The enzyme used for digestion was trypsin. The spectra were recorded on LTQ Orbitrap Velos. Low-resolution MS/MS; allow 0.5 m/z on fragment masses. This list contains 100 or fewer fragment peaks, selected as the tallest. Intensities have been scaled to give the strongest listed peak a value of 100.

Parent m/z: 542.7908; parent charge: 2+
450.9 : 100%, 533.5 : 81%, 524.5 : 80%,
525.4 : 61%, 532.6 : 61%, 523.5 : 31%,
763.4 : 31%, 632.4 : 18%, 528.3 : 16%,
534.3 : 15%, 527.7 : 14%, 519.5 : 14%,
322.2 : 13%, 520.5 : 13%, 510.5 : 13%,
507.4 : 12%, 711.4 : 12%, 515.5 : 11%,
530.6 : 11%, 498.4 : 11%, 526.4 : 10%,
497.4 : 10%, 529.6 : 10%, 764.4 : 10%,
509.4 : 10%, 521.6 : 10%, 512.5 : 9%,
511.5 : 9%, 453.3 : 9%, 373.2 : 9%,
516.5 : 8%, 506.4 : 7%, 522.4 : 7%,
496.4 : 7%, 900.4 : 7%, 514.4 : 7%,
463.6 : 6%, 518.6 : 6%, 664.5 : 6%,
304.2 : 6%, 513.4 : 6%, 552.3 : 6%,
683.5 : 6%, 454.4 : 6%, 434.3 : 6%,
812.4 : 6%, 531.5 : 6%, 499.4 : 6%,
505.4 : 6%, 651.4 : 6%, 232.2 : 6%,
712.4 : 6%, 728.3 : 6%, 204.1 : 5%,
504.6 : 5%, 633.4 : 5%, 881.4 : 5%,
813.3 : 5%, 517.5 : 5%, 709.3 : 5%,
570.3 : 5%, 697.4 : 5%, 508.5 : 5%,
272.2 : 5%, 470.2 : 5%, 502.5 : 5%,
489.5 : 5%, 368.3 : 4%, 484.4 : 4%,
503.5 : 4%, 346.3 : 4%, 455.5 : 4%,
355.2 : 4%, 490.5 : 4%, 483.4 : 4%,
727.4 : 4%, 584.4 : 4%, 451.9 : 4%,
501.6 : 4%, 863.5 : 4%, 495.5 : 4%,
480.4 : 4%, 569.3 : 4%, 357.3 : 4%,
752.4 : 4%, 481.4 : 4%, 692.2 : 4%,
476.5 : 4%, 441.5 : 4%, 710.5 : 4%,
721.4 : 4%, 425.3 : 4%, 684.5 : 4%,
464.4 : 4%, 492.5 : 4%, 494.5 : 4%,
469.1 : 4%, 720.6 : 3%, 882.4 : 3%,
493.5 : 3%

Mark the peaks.
204.1 → y(2)
434.3 → y(4)
533.5 → y(5)
632.4 → y(6)
763.4 → y(7)
900.4 → y(8)
450.9 → y(8)^2
507.4 → y(9)^2
322.2 → b(3)
453.3 → b(4)
552.3 → b(5)
651.4 → b(6)
752.4 → b(7)
881.4 → b(8)
304.2 → b(3)-H2O
863.5 → b(8)-H2O
425.3 → a(4)
534.3 → y(5) M+1
764.4 → y(7) M+1

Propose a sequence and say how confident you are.
ALHMVVTEGK
Certainty: 99%
Other candidates: none in contention